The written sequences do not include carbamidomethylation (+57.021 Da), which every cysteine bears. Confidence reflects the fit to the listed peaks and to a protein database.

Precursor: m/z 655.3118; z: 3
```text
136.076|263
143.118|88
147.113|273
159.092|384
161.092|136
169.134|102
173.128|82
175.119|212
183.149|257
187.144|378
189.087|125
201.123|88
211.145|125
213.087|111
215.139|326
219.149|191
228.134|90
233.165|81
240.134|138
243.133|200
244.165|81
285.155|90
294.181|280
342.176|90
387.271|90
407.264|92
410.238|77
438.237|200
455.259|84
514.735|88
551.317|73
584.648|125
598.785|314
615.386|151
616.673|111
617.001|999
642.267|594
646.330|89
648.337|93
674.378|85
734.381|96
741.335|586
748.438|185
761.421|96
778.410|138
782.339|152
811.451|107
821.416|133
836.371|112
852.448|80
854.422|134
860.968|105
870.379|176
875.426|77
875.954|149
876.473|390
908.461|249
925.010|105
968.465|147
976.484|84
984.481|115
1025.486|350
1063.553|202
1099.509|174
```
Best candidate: TSIVHGDCWCNNLLFK
ID confidence: 99%
PTMs: only the fixed ones | Calculated mass: 1962.9080 Da | Precursor mass error: +2.8 ppm | Measured neutral mass: 1962.914 Da
Fragment assignments:
| m/z | ion |
|---|---|
| 147.113 | y1 |
| 294.181 | y2 |
| 407.264 | y3 |
| 748.438 | y6 |
| 908.461 | y7 |
| 782.339 | y12 2+ |
| 189.087 | b2 |
| 870.379 | b8 |
| 161.092 | a2 |
| 159.092 | Imm-W |

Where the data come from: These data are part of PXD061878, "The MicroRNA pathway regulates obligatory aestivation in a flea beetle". Species of origin: Psylliodes chrysocephalus. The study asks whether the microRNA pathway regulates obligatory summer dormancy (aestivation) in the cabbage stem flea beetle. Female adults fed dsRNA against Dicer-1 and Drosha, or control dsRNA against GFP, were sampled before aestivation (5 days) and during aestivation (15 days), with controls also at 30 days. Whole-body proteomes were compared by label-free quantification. Recorded for this sample: material: whole body, adult females (pool of 4). Peptides were generated by digestion with trypsin. Instrument: Q Exactive; fragmentation: HCD.